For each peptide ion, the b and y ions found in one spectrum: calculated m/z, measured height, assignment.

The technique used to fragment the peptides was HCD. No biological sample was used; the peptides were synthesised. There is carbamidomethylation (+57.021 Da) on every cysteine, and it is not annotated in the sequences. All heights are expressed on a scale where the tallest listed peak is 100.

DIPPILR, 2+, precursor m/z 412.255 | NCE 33
#1 Peak: 175.12, Intensity: 15 = y1
#2 Peak: 229.12, Intensity: 5 = b2
#3 Peak: 249.67, Intensity: 25 = y4++
#4 Peak: 288.20, Intensity: 7 = y2
#5 Peak: 298.20, Intensity: 47 = y5++
#6 Peak: 401.29, Intensity: 9 = y3
#7 Peak: 498.34, Intensity: 100 = y4
#8 Peak: 536.31, Intensity: 1 = b5
#9 Peak: 595.39, Intensity: 71 = y5

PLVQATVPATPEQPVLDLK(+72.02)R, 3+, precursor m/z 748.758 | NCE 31
#1 Peak: 175.12, Intensity: 25 = y1
#2 Peak: 211.14, Intensity: 16 = b2
#3 Peak: 310.21, Intensity: 18 = b3
#4 Peak: 375.24, Intensity: 6 = y2
#5 Peak: 408.25, Intensity: 3 = y6++
#6 Peak: 438.27, Intensity: 16 = b4
#7 Peak: 456.78, Intensity: 18 = y7++
#8 Peak: 488.32, Intensity: 18 = y3
#9 Peak: 509.31, Intensity: 10 = b5
#10 Peak: 520.81, Intensity: 2 = y8++
#11 Peak: 603.35, Intensity: 17 = y4
#12 Peak: 610.36, Intensity: 21 = b6
#13 Peak: 633.86, Intensity: 18 = y10++
#14 Peak: 684.38, Intensity: 9 = y11++
#15 Peak: 709.42, Intensity: 24 = b7
#16 Peak: 716.43, Intensity: 24 = y5
#17 Peak: 768.43, Intensity: 5 = y13++
#18 Peak: 806.48, Intensity: 1 = b8
#19 Peak: 815.50, Intensity: 7 = y6
#20 Peak: 877.51, Intensity: 3 = b9
#21 Peak: 904.00, Intensity: 1 = y16++
#22 Peak: 912.55, Intensity: 100 = y7
#23 Peak: 978.56, Intensity: 4 = b10
#24 Peak: 1017.57, Intensity: 1 = y18++
#25 Peak: 1040.61, Intensity: 13 = y8
#26 Peak: 1169.65, Intensity: 4 = y9
#27 Peak: 1204.66, Intensity: 1 = b12
#28 Peak: 1266.71, Intensity: 20 = y10
#29 Peak: 1332.72, Intensity: 1 = b13
#30 Peak: 1367.75, Intensity: 3 = y11
#31 Peak: 1438.79, Intensity: 2 = y12
#32 Peak: 1535.84, Intensity: 1 = y13
#33 Peak: 1735.96, Intensity: 1 = y15

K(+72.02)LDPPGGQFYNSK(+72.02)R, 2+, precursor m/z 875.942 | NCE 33
#1 Peak: 175.12, Intensity: 8 = y1
#2 Peak: 314.21, Intensity: 12 = b2
#3 Peak: 375.24, Intensity: 1 = y2
#4 Peak: 429.23, Intensity: 23 = b3
#5 Peak: 462.27, Intensity: 5 = y3
#6 Peak: 526.29, Intensity: 1 = b4
#7 Peak: 576.31, Intensity: 4 = y4
#8 Peak: 613.30, Intensity: 28 = y10++
#9 Peak: 661.83, Intensity: 100 = y11++
#10 Peak: 719.34, Intensity: 1 = y12++
#11 Peak: 737.38, Intensity: 2 = b7
#12 Peak: 739.37, Intensity: 8 = y5
#13 Peak: 886.44, Intensity: 10 = y6
#14 Peak: 1014.50, Intensity: 3 = y7
#15 Peak: 1071.52, Intensity: 7 = y8
#16 Peak: 1128.54, Intensity: 15 = y9
#17 Peak: 1225.60, Intensity: 40 = y10
#18 Peak: 1322.65, Intensity: 71 = y11
#19 Peak: 1437.68, Intensity: 8 = y12

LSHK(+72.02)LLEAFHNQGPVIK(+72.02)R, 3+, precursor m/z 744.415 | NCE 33
#1 Peak: 175.12, Intensity: 38 = y1
#2 Peak: 201.12, Intensity: 8 = b2
#3 Peak: 338.18, Intensity: 65 = b3
#4 Peak: 375.24, Intensity: 14 = y2
#5 Peak: 488.32, Intensity: 12 = y3
#6 Peak: 538.30, Intensity: 33 = b4
#7 Peak: 560.81, Intensity: 38 = y9++
#8 Peak: 587.39, Intensity: 4 = y4
#9 Peak: 624.84, Intensity: 4 = b10++
#10 Peak: 634.35, Intensity: 10 = y10++
#11 Peak: 651.38, Intensity: 29 = b5
#12 Peak: 669.87, Intensity: 17 = y11++
#13 Peak: 681.86, Intensity: 9 = b11++
#14 Peak: 684.44, Intensity: 42 = y5
#15 Peak: 734.39, Intensity: 10 = y12++
#16 Peak: 741.46, Intensity: 81 = y6
#17 Peak: 745.89, Intensity: 6 = b12++
#18 Peak: 764.47, Intensity: 10 = b6
#19 Peak: 774.40, Intensity: 5 = b13++
#20 Peak: 790.93, Intensity: 32 = y13++
#21 Peak: 847.47, Intensity: 53 = y14++
#22 Peak: 869.52, Intensity: 49 = y7
#23 Peak: 893.51, Intensity: 14 = b7
#24 Peak: 947.53, Intensity: 53 = y15++
#25 Peak: 964.55, Intensity: 25 = b8
#26 Peak: 983.56, Intensity: 100 = y8
#27 Peak: 1016.06, Intensity: 7 = y16++
#28 Peak: 1059.58, Intensity: 5 = y17++
#29 Peak: 1111.61, Intensity: 22 = b9
#30 Peak: 1120.62, Intensity: 23 = y9
#31 Peak: 1267.69, Intensity: 13 = y10
#32 Peak: 1338.73, Intensity: 8 = y11
#33 Peak: 1467.77, Intensity: 6 = y12
#34 Peak: 1580.85, Intensity: 7 = y13

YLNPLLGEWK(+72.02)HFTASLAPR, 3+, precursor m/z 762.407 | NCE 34
#1 Peak: 175.12, Intensity: 32 = y1
#2 Peak: 272.17, Intensity: 32 = y5++
#3 Peak: 272.17, Intensity: 32 = y2
#4 Peak: 277.15, Intensity: 46 = b2
#5 Peak: 343.21, Intensity: 17 = y3
#6 Peak: 391.20, Intensity: 11 = b3
#7 Peak: 456.29, Intensity: 7 = y4
#8 Peak: 500.27, Intensity: 23 = y9++
#9 Peak: 543.32, Intensity: 12 = y5
#10 Peak: 600.33, Intensity: 20 = y10++
#11 Peak: 614.36, Intensity: 20 = y6
#12 Peak: 693.37, Intensity: 12 = y11++
#13 Peak: 715.41, Intensity: 46 = y7
#14 Peak: 786.40, Intensity: 58 = y13++
#15 Peak: 842.94, Intensity: 45 = y14++
#16 Peak: 862.48, Intensity: 59 = y8
#17 Peak: 899.49, Intensity: 16 = y15++
#18 Peak: 948.01, Intensity: 74 = y16++
#19 Peak: 999.54, Intensity: 100 = y9
#20 Peak: 1005.03, Intensity: 12 = y17++
#21 Peak: 1061.58, Intensity: 8 = y18++
#22 Peak: 1199.65, Intensity: 47 = y10
#23 Peak: 1385.73, Intensity: 28 = y11
#24 Peak: 1571.80, Intensity: 23 = y13
#25 Peak: 1684.88, Intensity: 13 = y14

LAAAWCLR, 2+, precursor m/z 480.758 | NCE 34
#1 Peak: 175.12, Intensity: 100 = y1
#2 Peak: 185.13, Intensity: 57 = b2
#3 Peak: 256.17, Intensity: 19 = b3
#4 Peak: 288.20, Intensity: 16 = y2
#5 Peak: 448.23, Intensity: 18 = y3
#6 Peak: 634.31, Intensity: 41 = y4
#7 Peak: 705.35, Intensity: 36 = y5
#8 Peak: 776.39, Intensity: 72 = y6
#9 Peak: 847.42, Intensity: 38 = y7